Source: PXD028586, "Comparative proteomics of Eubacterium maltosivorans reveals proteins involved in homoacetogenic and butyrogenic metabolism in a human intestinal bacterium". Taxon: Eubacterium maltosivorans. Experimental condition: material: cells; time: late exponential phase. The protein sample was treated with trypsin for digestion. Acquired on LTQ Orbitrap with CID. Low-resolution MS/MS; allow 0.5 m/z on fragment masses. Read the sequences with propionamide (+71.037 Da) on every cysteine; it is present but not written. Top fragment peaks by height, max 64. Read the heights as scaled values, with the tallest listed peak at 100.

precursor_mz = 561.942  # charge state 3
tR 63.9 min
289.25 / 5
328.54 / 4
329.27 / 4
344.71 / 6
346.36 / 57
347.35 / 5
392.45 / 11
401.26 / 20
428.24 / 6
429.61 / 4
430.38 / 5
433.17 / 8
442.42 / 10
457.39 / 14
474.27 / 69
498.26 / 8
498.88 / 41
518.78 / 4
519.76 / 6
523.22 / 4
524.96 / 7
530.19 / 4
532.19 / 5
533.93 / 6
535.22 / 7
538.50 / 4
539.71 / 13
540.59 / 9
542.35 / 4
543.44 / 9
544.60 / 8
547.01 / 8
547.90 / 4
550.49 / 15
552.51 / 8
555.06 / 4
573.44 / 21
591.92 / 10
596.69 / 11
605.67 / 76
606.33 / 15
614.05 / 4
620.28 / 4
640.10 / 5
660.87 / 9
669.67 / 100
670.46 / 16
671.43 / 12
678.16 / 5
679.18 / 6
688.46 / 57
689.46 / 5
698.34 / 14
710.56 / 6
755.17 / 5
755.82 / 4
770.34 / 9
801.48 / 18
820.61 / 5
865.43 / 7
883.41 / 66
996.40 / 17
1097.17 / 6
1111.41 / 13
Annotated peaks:
289.25  y2 +NR
346.36  y3 +G
474.27  y4 +Q
573.44  y5 +V
688.46  y6 +D
344.71  y6^2+
801.48  y7 +I
401.26  y7^2+
770.34  b7
883.41  b8 +I
442.42  b8^2+
996.40  b9 +I
498.88  b9^2+
1111.41  b10 +D
605.67  b11^2+ +V
669.67  b12^2+ +Q
698.34  b13^2+ +G
329.27  y3-17
392.45  y7-18^2+
865.43  b8-18
433.17  b8-18^2+
660.87  b12-18^2+
689.46  y6 isotope
Call: AFHPDDSIIDVQGNR
How sure: confident, 99%
Modifications: none; Elemental formula: C72H110N22O25; Theoretical neutral mass: 1682.8012 Da; Share of listed intensity explained: 69%; Taxon: Eubacterium maltosivorans; Observed mass: 1682.804 Da; Order not shown by the fragments: A1-S7, N14-R15